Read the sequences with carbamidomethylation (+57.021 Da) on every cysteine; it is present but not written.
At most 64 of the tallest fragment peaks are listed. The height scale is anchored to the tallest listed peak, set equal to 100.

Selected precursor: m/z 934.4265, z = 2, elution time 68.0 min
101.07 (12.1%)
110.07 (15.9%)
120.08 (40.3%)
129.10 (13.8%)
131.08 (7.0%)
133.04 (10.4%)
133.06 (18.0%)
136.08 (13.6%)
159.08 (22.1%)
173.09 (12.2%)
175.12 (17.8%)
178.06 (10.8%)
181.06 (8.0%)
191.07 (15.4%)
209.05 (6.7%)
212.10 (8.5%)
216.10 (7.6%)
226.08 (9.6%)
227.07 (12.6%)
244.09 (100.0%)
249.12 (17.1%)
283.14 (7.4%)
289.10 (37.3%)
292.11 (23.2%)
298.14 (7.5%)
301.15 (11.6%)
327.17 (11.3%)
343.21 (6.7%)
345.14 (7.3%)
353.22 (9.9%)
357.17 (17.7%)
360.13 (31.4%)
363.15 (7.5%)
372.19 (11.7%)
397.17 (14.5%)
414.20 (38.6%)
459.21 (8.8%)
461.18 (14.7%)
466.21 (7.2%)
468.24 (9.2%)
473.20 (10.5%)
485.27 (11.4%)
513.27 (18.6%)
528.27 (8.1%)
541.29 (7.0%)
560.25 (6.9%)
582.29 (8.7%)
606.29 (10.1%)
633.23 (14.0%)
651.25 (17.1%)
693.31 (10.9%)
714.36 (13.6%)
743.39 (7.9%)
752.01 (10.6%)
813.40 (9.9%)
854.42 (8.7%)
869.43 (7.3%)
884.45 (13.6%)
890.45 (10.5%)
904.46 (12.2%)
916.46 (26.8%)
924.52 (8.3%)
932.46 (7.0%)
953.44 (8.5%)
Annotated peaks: immonium Q 101.07; immonium F 120.08; AS-28 internal 131.08; immonium C(cam) 133.04; AS internal 159.08; AT internal 173.09; y2 191.07; a2 216.10; b2-18 226.08; b2-17 227.07; b2 244.09; QAT-18 internal 283.14; CQ internal 289.10; y3 292.11; QAT internal 301.15; y4-18 345.14; b3 357.17; CQA internal 360.13; y4 363.15; b4-17 397.17; b4 414.20; CQAT internal 461.18; y5-18 473.20; a5 485.27; b5 513.27; b6-18 582.29; y6-18 633.23; y6 651.25; b8 714.36; b9 813.40; b10 884.45
First choice: DQIGVSGGVASFVCQATGD (high)
PTMs: only the fixed ones; Formula: C77H122N22O30S; Error: -1.8 ppm; Share of listed intensity explained: 62%; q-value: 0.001; Precursor neutral mass: 1866.838 Da; Residues the ladder does not order: D1-Q2, S6-G8, S11-V13, C14-Q15, G18-D19

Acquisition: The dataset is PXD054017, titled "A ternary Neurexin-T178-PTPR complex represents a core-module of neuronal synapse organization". Species in the dataset: Mus musculus and Rattus norvegicus. Protein digestion was performed with trypsin.